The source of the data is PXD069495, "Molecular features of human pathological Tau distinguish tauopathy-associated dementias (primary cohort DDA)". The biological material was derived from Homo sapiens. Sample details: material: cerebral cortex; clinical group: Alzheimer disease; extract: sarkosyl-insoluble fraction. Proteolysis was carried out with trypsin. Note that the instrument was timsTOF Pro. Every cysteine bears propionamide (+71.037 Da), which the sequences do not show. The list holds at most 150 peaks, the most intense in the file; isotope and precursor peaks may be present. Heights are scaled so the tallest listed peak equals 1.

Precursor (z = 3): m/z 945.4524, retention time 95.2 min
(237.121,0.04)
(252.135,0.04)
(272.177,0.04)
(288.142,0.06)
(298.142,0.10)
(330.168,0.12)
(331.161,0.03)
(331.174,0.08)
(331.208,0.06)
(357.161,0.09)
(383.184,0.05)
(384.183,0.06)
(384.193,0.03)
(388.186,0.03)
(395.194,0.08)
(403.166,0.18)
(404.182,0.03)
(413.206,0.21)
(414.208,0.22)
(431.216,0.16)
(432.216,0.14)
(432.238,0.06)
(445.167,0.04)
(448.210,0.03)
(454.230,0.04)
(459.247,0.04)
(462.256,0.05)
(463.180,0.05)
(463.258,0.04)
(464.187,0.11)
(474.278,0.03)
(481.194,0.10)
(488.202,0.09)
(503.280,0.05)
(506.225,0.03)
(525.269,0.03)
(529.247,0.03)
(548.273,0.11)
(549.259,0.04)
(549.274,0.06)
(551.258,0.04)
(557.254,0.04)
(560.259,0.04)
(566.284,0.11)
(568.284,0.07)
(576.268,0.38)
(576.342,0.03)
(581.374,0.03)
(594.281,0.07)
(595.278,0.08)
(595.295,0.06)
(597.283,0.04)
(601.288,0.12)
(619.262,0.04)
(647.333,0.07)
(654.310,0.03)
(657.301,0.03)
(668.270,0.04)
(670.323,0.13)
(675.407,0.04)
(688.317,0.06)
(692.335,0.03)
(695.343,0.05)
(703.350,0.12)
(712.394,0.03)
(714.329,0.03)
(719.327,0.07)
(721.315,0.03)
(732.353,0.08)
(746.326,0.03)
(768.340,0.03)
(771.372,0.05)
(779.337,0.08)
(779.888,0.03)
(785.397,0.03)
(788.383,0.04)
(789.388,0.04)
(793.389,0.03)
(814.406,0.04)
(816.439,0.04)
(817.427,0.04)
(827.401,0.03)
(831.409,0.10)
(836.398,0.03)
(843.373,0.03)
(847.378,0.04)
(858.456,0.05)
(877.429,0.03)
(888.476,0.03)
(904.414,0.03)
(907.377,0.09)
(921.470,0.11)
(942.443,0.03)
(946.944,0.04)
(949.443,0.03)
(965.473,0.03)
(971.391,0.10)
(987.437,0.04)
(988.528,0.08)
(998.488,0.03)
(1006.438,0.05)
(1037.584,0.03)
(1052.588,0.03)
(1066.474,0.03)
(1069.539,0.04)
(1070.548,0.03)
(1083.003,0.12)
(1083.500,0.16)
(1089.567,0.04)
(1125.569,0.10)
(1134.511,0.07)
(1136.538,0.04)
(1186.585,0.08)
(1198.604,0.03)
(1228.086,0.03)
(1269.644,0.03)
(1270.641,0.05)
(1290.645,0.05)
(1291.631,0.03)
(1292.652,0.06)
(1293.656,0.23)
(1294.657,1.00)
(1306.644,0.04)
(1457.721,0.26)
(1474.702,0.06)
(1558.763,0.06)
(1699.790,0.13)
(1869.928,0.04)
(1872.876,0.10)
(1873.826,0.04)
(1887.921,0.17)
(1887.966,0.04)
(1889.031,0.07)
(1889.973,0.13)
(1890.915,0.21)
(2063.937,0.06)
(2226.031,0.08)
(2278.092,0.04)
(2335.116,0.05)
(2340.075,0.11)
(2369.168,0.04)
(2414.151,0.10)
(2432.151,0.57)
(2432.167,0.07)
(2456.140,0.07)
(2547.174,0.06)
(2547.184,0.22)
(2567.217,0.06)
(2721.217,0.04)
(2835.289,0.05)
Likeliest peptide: ICDPGLTSFEPEALGNLVEGM(ox)DFHR
ID confidence: confident, 99%
Other candidates: none
Elemental formula: C123H188N32O41S2
Theoretical neutral mass: 2833.3051 Da
Backbone bonds with an ion: 14 of 24
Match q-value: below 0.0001
Protein match: Calcium/calmodulin-dependent protein kinase type II subunit beta (CAMK2B, Q13554)
Position in protein: 560-584
Taxon: Homo sapiens
Precursor neutral mass: 2833.335 Da
Residues whose order the peaks leave open: S8-E10, P11-E12, A13-N16, E19-G20, M21-D22, F23-R25
Identified fragments:
ion	m/z
y3	459.247
y5	721.315
y7	907.377
y8	1006.438
y9++	560.259
y13	1474.702
y18	2063.937
y19++	1083.003
y20	2278.092
y21	2335.116
y22	2432.151
y23	2547.184
y24	2721.217
b2	288.142
b3	403.166
b6	670.323
b7	771.372
b10	1134.511
y4-NH3	557.254
y6-CH4SO	714.329
y7-CH4SO	843.373
y8-CH4SO	942.443
y9-H2O++	551.258
y14-H2O++	793.389
y22-H2O	2414.151
int(PEA)	298.142
y19++ isotope	1083.500